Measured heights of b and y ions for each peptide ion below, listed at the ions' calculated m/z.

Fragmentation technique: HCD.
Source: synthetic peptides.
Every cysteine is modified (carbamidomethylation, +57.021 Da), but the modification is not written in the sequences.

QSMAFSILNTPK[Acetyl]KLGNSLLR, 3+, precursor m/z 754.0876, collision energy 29
175.119/0.08 "y1"
216.098/0.20 "b2"
288.203/0.02 "y2"
347.138/0.11 "b3"
418.175/0.03 "b4"
450.785/0.05 "y8^2"
488.319/0.02 "y4"
584.364/0.39 "y10^2"
634.888/0.20 "y11^2"
659.383/0.25 "y6"
691.909/0.24 "y12^2"
744.898/0.02 "b13^2"
772.468/0.19 "y7"
804.993/0.32 "y14^2"
848.509/1.00 "y15^2"
900.562/0.13 "y8"
922.044/0.64 "y16^2"
957.562/0.42 "y17^2"
1023.082/0.28 "y18^2"
1066.598/0.09 "y19^2"
1070.668/0.05 "y9"
1167.721/0.38 "y10"
1268.769/0.09 "y11"
1382.811/0.08 "y12"
1495.896/0.02 "y13"

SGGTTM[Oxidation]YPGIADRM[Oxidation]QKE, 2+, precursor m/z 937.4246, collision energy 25
707.350/0.20 "y5"
714.276/0.40 "b7"
863.898/0.40 "b16^2"
893.415/0.20 "y7"
1160.573/1.00 "y10"

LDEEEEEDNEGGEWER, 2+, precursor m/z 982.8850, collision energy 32
175.119/0.35 "y1"
229.118/0.65 "b2"
304.162/0.21 "y2"
358.161/0.37 "b3"
487.203/0.19 "b4"
490.241/0.38 "y3"
616.246/0.13 "b5"
619.283/0.14 "y4"
676.305/0.31 "y5"
733.326/1.00 "y6"
745.289/0.07 "b6"
862.369/0.36 "y7"
976.412/0.75 "y8"
1091.439/0.75 "y9"
1220.481/0.85 "y10"
1349.524/0.85 "y11"
1478.567/0.59 "y12"
1607.609/0.19 "y13"

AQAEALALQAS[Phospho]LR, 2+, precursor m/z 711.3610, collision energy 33
175.119/0.28 "y1"
200.103/1.00 "b2"
271.140/0.44 "b3"
288.203/0.28 "y2"
400.183/0.14 "b4"
455.201/0.06 "y3"
471.220/0.15 "b5"
584.304/0.14 "b6"
655.341/0.14 "b7"
767.381/0.22 "y6"
768.425/0.07 "b8"
838.418/0.32 "y7"
951.502/0.23 "y8"
1022.539/0.20 "y9"
1151.582/0.07 "y10"
1222.619/0.24 "y11"

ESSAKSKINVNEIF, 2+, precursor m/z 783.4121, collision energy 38
166.086/1.00 "y1"
217.082/0.73 "b2"
279.170/0.69 "y2"
304.114/0.51 "b3"
375.151/0.25 "b4"
473.254/0.14 "b9^2"
503.246/0.29 "b5"
522.788/0.33 "b10^2"
579.809/0.39 "b11^2"
590.278/0.51 "b6"
621.324/0.24 "y5"
644.331/0.61 "b12^2"
718.373/0.43 "b7"
831.457/0.37 "b8"
945.500/0.49 "b9"
1044.568/0.39 "b10"
1063.578/0.12 "y9"
1158.611/0.12 "b11"
1287.654/0.20 "b12"

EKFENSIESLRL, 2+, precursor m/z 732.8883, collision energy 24
258.145/0.20 "b2"
288.203/0.20 "y2"
405.213/0.40 "b3"
488.319/0.40 "y4"
617.362/0.60 "y5"
667.341/0.40 "b11^2"
668.367/0.40 "y11^2"
730.446/0.20 "y6"
817.478/0.40 "y7"
931.521/0.60 "y8"
1060.563/0.40 "y9"
1207.632/1.00 "y10"

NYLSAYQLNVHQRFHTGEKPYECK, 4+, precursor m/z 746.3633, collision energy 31
147.113/0.30 "y1"
278.114/0.81 "b2"
307.143/0.63 "y2"
391.198/0.67 "b3"
436.186/0.15 "y3"
599.249/0.07 "y4"
606.290/0.07 "y14^3"
624.788/0.07 "y10^2"
652.325/0.07 "b11^2"
677.327/0.15 "y16^3"
696.302/0.48 "y5"
698.322/0.07 "y11^2"
715.022/0.07 "y17^3"
716.354/0.11 "b12^2"
757.708/0.11 "y18^3"
776.372/0.15 "y12^2"
812.062/0.41 "y19^3"
824.397/0.26 "y6"
835.741/0.19 "y20^3"
840.389/0.22 "b7"
864.752/1.00 "y21^3"
902.447/0.70 "y22^3"
908.931/0.37 "y14^2"
1010.461/0.26 "y8"
1015.487/0.37 "y16^2"
1067.516/0.07 "b9"
1072.029/0.37 "y17^2"
1111.509/0.19 "y9"
1136.058/0.22 "y18^2"
1217.590/0.15 "y19^2"
1248.568/0.11 "y10"
1296.624/0.07 "y21^2"
1395.636/0.04 "y11"

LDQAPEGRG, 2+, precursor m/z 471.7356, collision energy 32
229.118/0.11 "b2"
258.132/0.16 "y5^2"
289.162/0.14 "y3"
357.177/0.17 "b3"
418.204/0.05 "y4"
428.214/0.04 "b4"
515.257/1.00 "y5"
586.294/0.39 "y6"
714.353/0.21 "y7"
829.380/0.18 "y8"

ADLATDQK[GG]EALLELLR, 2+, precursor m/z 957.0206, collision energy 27
175.119/0.21 "y1"
187.071/0.03 "b2"
288.203/0.18 "y2"
300.155/0.43 "b3"
371.193/0.28 "b4"
401.287/0.34 "y3"
472.240/0.14 "b5"
530.330/0.49 "y4"
587.267/0.17 "b6"
599.861/0.02 "y9^2"
643.414/0.51 "y5"
663.891/0.12 "y10^2"
715.326/0.09 "b7"
721.404/0.14 "y11^2"
756.498/0.35 "y6"
771.928/0.54 "y12^2"
807.446/0.45 "y13^2"
827.535/0.50 "y7"
863.989/0.48 "y14^2"
921.502/0.08 "y15^2"
956.578/1.00 "y8"
1086.506/0.12 "b9"
1157.543/0.11 "b10"
1198.715/0.50 "y9"
1270.627/0.14 "b11"
1326.774/0.33 "y10"
1383.711/0.12 "b12"
1441.801/0.47 "y11"
1512.754/0.07 "b13"
1542.849/0.35 "y12"
1613.886/0.08 "y13"
1625.838/0.03 "b14"
1738.922/0.04 "b15"

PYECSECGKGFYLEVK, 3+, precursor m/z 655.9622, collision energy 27
147.113/0.43 "y1"
246.181/0.46 "y2"
261.123/0.32 "b2"
375.224/0.07 "y3"
390.166/0.18 "b3"
488.308/0.07 "y4"
550.197/0.07 "b4"
584.724/0.04 "b10^2"
600.808/0.11 "y10^2"
651.371/0.07 "y5"
658.258/0.07 "b11^2"
665.329/0.04 "y11^2"
708.845/0.14 "y12^2"
739.789/0.07 "b12^2"
766.271/0.07 "b6"
788.860/0.46 "y13^2"
796.331/0.07 "b13^2"
853.382/1.00 "y14^2"
855.461/0.29 "y7"
860.853/0.21 "b14^2"
926.302/0.04 "b7"
934.913/0.96 "y15^2"
1040.578/0.07 "y9"
1200.608/0.07 "y10"

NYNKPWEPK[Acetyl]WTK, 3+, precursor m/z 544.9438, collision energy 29
147.113/0.12 "y1"
248.160/0.07 "y2"
278.114/0.11 "b2"
351.203/0.56 "y5^2"
392.156/0.02 "b3"
434.240/0.15 "y3"
557.290/0.22 "y8^2"
604.345/0.07 "y4"
621.338/0.24 "y9^2"
678.359/0.31 "y10^2"
701.398/1.00 "y5"
759.891/0.13 "y11^2"
803.383/0.04 "b6"
830.441/0.08 "y6"
932.426/0.02 "b7"
1016.520/0.05 "y7"
1113.573/0.48 "y8"